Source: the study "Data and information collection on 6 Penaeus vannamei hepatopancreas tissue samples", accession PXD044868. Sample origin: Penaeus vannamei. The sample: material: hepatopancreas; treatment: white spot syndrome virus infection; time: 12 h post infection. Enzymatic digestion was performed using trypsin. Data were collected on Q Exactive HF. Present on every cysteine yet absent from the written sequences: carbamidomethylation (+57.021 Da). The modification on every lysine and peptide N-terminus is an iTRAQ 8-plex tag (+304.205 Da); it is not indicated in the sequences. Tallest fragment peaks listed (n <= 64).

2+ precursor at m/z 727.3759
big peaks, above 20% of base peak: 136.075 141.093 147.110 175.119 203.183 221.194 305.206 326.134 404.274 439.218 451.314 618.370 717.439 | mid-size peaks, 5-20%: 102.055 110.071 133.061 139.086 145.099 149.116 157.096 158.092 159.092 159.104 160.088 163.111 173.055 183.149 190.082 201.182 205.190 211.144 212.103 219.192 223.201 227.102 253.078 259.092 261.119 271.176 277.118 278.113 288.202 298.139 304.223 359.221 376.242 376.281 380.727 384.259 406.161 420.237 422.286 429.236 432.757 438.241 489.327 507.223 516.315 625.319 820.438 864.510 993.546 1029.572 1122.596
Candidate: AIEVFEEAAGN
Reliability: 99%
Monoisotopic mass: 1452.7403 Da
Share of listed intensity explained: 18%
Backbone bonds with an ion: 9 of 10
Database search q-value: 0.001
Source protein: Xanthine dehydrogenase (C7M84_013571, A0A3R7NW33)
Residues: 305-315
Taxon: Penaeus vannamei
Neutral mass: 1452.737 Da
Specificity: one end was not made by the enzyme
Stretches of unproven order: A1-I2
Ion assignments: 102.06: Imm-E; 133.06: y1; 173.06: y2-NH3; 190.08: y2; 261.12: y3; 489.33: b2; 618.37: b3; 717.44: b4; 864.51: b5; 993.55: b6; 1122.60: b7